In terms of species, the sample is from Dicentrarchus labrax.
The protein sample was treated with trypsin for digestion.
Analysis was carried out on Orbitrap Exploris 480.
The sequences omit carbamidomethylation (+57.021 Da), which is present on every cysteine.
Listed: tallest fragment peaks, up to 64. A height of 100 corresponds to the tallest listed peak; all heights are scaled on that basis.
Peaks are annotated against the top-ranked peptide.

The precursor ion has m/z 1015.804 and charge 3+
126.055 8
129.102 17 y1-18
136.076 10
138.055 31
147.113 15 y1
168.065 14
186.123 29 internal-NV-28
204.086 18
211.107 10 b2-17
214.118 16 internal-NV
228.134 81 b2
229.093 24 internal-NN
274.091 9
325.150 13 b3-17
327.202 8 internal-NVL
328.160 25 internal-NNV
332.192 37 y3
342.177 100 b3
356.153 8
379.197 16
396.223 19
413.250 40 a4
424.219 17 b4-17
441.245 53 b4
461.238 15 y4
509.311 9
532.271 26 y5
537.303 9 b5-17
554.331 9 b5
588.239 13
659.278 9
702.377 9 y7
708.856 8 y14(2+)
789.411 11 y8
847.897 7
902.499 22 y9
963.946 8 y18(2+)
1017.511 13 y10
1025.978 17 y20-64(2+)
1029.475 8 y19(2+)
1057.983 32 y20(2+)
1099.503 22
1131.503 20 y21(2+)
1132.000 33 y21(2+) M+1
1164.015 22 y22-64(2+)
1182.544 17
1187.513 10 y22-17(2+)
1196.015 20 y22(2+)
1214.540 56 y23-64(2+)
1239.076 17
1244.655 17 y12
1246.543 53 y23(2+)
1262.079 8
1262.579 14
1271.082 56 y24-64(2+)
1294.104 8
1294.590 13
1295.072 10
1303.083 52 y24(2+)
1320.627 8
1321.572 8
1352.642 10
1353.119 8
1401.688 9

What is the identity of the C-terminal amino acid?
K, lysine.

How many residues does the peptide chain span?
28 residues in total.

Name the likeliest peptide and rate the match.
  LNNVLTEM(+15.99)GMTDM(+15.99)FGDRADLSGIAEGQK (0.85)
  LNNVLTEM(+15.99)GM(+15.99)TDMFGDRADLSGIAEGQK (0.10)
Too few site-determining ions to place the modification firmly.